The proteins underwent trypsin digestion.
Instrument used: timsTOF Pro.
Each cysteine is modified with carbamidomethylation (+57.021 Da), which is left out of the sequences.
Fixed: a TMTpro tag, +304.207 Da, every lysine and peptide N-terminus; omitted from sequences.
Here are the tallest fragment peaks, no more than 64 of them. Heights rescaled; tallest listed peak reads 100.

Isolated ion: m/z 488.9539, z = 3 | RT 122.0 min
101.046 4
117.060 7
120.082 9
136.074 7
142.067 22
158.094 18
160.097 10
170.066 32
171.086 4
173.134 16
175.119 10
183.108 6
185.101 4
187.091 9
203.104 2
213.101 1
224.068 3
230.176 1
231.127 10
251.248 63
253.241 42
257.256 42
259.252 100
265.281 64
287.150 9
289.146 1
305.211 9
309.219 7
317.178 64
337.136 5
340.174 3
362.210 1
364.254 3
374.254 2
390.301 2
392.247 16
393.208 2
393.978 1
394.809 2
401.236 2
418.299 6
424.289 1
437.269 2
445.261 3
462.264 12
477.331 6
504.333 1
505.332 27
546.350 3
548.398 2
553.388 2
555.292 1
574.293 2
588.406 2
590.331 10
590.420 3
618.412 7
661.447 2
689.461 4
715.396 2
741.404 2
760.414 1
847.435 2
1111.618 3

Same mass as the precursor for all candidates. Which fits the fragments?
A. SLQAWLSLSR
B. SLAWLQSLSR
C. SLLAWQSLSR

It is C, SLLAWQSLSR. Count of matched b and y ions: 4 for A, 5 for B and 8 for C.

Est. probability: 99%
What each peak is:
505.332 b2
158.094 y1-NH3
392.247 b1
462.264 y4
175.119 y1
590.331 y5
287.150 y5-NH3^2
618.412 b3
477.331 a2
689.461 b4
364.254 a1
590.420 a3
847.435 y7